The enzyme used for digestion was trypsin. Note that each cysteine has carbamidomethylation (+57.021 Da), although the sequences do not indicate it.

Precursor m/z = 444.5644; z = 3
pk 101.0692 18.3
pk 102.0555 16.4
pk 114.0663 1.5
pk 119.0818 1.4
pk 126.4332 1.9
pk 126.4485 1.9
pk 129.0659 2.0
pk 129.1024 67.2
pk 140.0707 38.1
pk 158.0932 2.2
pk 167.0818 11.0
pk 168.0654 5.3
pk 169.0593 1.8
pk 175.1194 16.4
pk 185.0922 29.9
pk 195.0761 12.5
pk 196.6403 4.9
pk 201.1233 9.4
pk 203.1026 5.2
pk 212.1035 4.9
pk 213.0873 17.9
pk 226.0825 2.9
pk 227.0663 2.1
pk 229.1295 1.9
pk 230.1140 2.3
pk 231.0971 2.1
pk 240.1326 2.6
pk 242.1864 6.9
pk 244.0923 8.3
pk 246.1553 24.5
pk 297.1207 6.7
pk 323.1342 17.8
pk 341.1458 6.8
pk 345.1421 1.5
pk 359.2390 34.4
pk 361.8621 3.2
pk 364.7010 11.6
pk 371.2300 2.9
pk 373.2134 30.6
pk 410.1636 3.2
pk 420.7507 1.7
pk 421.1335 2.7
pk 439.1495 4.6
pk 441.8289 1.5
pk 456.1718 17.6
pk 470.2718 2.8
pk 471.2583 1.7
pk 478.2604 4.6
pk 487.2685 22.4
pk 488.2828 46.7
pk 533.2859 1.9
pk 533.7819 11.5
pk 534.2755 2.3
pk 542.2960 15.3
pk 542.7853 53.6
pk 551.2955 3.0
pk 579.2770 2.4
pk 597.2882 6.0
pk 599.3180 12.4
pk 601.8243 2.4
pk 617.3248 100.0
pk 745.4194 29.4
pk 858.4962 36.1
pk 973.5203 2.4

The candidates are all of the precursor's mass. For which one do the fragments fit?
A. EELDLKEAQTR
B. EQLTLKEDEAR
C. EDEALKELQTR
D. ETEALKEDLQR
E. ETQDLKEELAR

Best fit: E

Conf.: 0.99
Interpreted peaks: 101.07 -> imm(Q); 102.06 -> a1; 158.09 -> y1-NH3; 175.12 -> y1; 203.10 -> a2; 212.10 -> internal-TQ-H2O; 213.09 -> b2-H2O; 229.13 -> y2-NH3; 230.11 -> internal-TQ; 231.10 -> b2; 242.19 -> internal-LK; 244.09 -> internal-QD; 246.16 -> y2; 341.15 -> b3-H2O; 345.14 -> internal-TQD; 359.24 -> y3; 364.70 -> y6-NH3²⁺; 371.23 -> internal-LKE; 373.21 -> y6²⁺; 420.75 -> y7-H2O²⁺; 456.17 -> b4-H2O; 470.27 -> y4-H2O; 471.26 -> y4-NH3; 478.26 -> y8-H2O²⁺; 487.27 -> y8²⁺; 488.28 -> y4; 542.30 -> y9-H2O²⁺; 542.79 -> y9-NH3²⁺; 551.30 -> y9²⁺; 599.32 -> y5-H2O; 601.82 -> y10²⁺; 617.32 -> y5; 745.42 -> y6; 858.50 -> y7; 973.52 -> y8